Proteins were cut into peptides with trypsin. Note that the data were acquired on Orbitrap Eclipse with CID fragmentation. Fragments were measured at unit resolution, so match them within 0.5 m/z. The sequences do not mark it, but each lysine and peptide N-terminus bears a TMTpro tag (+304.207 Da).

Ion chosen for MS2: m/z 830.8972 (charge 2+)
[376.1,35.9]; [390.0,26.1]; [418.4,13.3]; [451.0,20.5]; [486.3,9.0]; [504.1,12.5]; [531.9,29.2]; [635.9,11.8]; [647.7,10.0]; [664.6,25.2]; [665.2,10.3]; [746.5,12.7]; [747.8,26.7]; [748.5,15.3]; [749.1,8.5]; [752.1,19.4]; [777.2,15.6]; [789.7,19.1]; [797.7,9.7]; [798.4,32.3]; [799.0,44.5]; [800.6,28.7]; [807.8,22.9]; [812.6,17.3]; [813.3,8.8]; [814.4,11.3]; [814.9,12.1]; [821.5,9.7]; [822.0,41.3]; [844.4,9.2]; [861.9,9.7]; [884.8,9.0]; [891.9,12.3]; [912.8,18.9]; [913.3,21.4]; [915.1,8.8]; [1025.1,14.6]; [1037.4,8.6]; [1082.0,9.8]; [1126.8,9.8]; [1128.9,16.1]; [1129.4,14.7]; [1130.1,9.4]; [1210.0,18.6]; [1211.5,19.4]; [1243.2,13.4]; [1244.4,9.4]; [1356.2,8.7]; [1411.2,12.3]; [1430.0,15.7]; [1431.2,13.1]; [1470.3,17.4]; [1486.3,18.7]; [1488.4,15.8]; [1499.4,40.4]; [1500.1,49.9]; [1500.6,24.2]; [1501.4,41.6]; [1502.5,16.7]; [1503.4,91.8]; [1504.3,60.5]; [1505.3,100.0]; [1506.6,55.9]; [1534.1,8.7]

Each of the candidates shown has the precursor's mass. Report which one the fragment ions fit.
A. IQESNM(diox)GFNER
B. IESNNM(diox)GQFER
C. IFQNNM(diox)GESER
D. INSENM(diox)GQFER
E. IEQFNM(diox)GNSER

The answer is D. Matched ions (b and y): 3 for A, 9 for B, 4 for C, 11 for D and 4 for E.

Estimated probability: 90%
Peak annotations:
390.0	a1
451.0	y3
504.1	a2
531.9	b2
635.9	y5
799.0	y6
822.0	parent-H2O²⁺
913.3	y7
1025.1	b6
1129.4	y9
1243.2	y10
1244.4	y10 13C
1486.3	b10